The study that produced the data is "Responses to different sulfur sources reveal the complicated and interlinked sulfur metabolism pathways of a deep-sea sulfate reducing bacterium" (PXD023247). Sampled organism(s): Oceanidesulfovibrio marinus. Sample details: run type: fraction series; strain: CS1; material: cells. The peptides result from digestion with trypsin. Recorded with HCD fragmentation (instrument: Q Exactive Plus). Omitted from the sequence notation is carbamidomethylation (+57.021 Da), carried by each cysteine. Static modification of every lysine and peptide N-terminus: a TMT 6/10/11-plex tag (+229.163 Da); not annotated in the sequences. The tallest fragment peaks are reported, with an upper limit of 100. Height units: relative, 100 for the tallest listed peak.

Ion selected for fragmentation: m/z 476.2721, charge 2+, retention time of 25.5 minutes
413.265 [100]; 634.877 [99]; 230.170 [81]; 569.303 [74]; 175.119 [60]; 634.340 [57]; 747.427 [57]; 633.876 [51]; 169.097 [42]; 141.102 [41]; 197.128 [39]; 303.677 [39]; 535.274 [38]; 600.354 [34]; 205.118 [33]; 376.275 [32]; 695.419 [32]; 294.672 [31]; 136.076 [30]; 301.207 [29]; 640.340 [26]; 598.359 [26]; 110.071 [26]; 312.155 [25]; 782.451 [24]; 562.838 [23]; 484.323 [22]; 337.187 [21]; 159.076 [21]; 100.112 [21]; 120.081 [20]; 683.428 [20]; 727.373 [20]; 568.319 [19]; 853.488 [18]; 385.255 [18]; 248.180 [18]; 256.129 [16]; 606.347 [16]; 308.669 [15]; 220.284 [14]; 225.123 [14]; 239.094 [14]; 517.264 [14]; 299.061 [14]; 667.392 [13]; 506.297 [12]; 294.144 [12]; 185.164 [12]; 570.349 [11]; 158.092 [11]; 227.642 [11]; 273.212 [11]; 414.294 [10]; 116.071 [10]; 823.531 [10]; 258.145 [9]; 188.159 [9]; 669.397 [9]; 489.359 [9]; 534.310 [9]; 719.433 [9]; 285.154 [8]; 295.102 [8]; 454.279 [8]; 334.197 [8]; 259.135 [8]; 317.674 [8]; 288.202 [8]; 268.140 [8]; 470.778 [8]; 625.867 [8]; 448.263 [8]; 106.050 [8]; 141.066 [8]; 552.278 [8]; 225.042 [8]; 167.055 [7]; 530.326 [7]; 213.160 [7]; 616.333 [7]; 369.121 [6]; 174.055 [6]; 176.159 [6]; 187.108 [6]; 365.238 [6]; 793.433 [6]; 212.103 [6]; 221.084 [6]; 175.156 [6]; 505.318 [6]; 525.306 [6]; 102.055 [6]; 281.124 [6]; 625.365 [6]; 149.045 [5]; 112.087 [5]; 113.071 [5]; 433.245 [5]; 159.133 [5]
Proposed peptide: AM(+15.99)SVIVS
Estimated probability: 90%
PTMs: oxidation on M2
Molecular formula: C38[13C]4H75N8[15N]O13S
Precursor mass error: -1.4 ppm
Intensity explained: 20%
Bonds covered: 5 of 6
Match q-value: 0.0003
From protein: Molybdenum-pterin-binding protein (DQK91_11315, A0A6P1ZGM8)
Organism: Oceanidesulfovibrio marinus
Neutral mass: 950.530 Da
Stretches of unproven order: M2-S3
Annotation: 106.050 is y1, 205.118 is y2, 301.207 is b1, 535.274 is b3, 634.340 is b4, 747.427 is b5, 187.108 is y2-H2O, 517.264 is b3-H2O, 616.333 is b4-H2O, 683.428 is b5-CH4SO, 273.212 is a1, 606.347 is a4, 719.433 is a5, 230.170 is cleaved tag